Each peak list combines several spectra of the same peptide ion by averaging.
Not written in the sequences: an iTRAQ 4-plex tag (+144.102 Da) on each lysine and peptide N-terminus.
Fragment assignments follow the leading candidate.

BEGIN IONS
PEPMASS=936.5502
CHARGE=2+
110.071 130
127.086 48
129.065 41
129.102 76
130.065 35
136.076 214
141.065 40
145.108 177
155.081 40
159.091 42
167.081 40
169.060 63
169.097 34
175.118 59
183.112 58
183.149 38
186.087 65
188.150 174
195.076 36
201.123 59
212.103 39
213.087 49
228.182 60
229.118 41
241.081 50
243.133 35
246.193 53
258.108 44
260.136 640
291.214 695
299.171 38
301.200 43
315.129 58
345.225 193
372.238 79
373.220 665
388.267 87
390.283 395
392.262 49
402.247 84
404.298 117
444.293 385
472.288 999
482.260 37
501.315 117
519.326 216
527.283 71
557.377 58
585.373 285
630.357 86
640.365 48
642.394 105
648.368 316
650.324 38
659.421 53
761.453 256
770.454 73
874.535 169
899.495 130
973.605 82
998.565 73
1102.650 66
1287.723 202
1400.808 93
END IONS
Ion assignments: y1 291.214; y2 390.283; y3 519.326; y4 648.368; y5 761.453; y6 874.535; y7 973.605; y8 1102.650; y10 1287.723; y11 1400.808; b1 260.136; b2 373.220; b3 472.288; b4 585.373; b5 642.394; b6 770.454; b7 899.495; b8 998.565; y3-H2O 501.315; y4-H2O 630.357; a2 345.225; a3 444.293; a4 557.377; int(GQ) 186.087; int(EV-CO) 201.123; int(EV) 229.118; int(IE) 243.133; int(QE) 258.108; int(IGQ) 299.171; int(GQE) 315.129; cleaved tag 145.108
Call: DIVIGQEVIIEEVK
Certainty: 0.99
Runners-up: -
Elemental formula: C79[13C]6H146N18[15N]2O26; Calculated mass: 1871.0859 Da; Intensity explained: 76%; Cleavages seen: 13 of 13

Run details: Organism of origin: Plasmodium falciparum. How were the ions fragmented? By HCD.